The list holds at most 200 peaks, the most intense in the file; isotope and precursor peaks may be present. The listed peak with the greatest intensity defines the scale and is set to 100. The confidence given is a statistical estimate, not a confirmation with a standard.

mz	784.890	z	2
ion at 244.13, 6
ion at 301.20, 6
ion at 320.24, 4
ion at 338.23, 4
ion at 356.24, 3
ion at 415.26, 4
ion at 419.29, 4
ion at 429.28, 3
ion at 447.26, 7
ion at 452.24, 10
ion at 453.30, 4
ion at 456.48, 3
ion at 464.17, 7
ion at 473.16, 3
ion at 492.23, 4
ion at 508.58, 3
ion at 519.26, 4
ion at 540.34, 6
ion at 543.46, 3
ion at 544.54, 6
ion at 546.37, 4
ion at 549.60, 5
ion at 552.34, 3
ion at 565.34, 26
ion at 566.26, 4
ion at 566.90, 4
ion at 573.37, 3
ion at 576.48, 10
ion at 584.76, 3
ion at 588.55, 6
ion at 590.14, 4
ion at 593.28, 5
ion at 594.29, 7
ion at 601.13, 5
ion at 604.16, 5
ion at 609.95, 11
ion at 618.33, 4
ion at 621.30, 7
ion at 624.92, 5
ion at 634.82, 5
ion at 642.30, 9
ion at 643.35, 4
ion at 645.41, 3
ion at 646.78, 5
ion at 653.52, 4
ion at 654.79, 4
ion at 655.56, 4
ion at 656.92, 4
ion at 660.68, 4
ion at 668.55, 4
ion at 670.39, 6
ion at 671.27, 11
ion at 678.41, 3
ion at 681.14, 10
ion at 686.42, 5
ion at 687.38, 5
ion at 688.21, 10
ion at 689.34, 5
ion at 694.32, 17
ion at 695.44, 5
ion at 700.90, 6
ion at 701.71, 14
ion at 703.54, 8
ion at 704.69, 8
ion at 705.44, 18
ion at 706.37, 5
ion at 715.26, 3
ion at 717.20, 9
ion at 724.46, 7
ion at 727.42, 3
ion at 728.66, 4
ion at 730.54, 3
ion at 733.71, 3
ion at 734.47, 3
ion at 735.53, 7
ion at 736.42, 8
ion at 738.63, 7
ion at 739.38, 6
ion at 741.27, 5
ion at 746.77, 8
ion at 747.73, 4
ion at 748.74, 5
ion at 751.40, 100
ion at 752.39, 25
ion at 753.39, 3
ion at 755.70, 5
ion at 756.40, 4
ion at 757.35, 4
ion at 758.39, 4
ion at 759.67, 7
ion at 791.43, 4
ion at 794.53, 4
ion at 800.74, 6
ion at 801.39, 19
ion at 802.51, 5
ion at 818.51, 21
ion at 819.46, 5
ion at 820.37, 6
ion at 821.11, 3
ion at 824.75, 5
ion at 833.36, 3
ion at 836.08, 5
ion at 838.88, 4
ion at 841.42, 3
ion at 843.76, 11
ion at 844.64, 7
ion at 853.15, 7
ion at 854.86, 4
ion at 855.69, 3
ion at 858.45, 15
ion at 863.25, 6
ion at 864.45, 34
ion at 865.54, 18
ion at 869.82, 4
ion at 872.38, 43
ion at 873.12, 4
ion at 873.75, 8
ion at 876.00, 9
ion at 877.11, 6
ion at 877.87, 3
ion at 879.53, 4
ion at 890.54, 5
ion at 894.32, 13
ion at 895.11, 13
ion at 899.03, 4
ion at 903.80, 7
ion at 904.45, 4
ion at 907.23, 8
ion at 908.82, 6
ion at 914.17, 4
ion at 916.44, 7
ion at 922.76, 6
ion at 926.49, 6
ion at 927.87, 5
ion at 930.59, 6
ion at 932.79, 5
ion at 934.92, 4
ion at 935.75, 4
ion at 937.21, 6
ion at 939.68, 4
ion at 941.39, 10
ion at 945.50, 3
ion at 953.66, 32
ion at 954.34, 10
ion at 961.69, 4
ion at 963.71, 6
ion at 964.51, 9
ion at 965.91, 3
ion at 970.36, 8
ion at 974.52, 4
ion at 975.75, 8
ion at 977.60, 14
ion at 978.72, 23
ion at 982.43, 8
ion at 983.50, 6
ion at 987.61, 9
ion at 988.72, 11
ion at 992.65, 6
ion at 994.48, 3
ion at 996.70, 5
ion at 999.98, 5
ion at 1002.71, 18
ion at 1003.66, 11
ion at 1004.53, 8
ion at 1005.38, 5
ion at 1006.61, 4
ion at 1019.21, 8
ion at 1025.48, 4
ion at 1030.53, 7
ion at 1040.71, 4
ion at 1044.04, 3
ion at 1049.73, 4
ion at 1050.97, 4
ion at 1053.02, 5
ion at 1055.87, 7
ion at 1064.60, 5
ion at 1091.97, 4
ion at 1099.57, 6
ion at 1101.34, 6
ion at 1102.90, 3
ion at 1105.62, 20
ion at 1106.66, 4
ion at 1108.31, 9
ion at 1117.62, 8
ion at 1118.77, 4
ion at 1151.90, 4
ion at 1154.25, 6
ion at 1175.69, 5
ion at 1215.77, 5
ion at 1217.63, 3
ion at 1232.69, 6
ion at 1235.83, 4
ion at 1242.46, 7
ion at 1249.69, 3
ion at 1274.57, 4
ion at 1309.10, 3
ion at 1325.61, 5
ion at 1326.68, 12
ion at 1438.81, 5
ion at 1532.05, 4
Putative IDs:
1. NEGYQLLGEINYR (99%)
Modifications: none
Calculated mass: 1567.7631 Da
Explained intensity: 29%
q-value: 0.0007
Protein: Complement factor H (CFH, P08603)
Organism: Homo sapiens
Cleavage: one end was not made by the enzyme
Order not shown by the fragments: N1-E2, Y12-R13
Peak assignments: 338.23 = y2, 452.24 = y3, 565.34 = y4, 694.32 = y5, 751.40 = y6, 864.45 = y7, 977.60 = y8, 1105.62 = y9, 244.13 = b2, 301.20 = b3, 464.17 = b4, 705.44 = b6, 818.51 = b7, 1117.62 = b10, 320.24 = y2-18, 447.26 = b4-17, 801.39 = b7-17, 858.45 = b8-17, 1099.57 = b10-18, 566.26 = y4 isotope, 695.44 = y5 isotope, 706.37 = b6 isotope, 752.39 = y6 isotope, 802.51 = b7-17 isotope, 819.46 = b7 isotope, 865.54 = y7 isotope, 1106.66 = y9 isotope, 1118.77 = b10 isotope

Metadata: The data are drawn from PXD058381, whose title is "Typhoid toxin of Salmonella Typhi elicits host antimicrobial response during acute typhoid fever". Sample source (organism): Homo sapiens. Sample conditions: material: blood plasma, immunodepleted of 14 abundant proteins. The enzyme used for digestion was trypsin. Acquisition details: instrument LTQ Orbitrap Elite, fragmentation CID. Fragments were measured at unit resolution, so match them within 0.5 m/z.